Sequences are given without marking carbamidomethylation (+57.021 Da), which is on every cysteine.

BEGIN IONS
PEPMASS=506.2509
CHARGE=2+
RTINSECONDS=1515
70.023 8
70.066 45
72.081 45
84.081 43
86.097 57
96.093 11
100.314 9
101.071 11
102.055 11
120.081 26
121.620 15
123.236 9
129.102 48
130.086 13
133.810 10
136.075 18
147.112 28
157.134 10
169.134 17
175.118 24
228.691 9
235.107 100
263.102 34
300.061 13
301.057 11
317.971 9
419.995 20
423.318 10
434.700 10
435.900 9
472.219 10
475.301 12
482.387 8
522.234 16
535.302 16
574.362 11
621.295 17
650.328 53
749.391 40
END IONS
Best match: DFVDTMRK [98%]
Elemental formula: C43H70N12O14S
Theoretical neutral mass: 1010.4855 Da
Precursor error: +1.7 ppm
Matched intensity: 52%
Cleavages seen: 4 of 7
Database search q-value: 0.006
Protein: ATP citrate synthase (ASPBRDRAFT_113236, A0A1L9V0Q9)
Neutral mass: 1010.487 Da
Order not fixed by the main ion series: D1-F2, T5-R7
Fragment annotation: {"147.112": "y1", "535.302": "y4", "650.328": "y5", "749.391": "y6", "263.102": "b2", "129.102": "y1-H2O", "130.086": "y1-NH3", "235.107": "a2", "72.081": "V immonium", "84.081": "K-NH3 immonium", "120.081": "F immonium"}

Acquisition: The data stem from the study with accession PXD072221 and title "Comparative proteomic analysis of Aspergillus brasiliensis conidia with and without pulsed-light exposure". The sample was obtained from Aspergillus brasiliensis CBS 101740. Sample conditions: strain: CBS 101740; material: conidia; treatment: pulsed light; dose: 1.24 J/cm2. The protein sample was treated with trypsin for digestion. The peptides were measured on Q Exactive HF.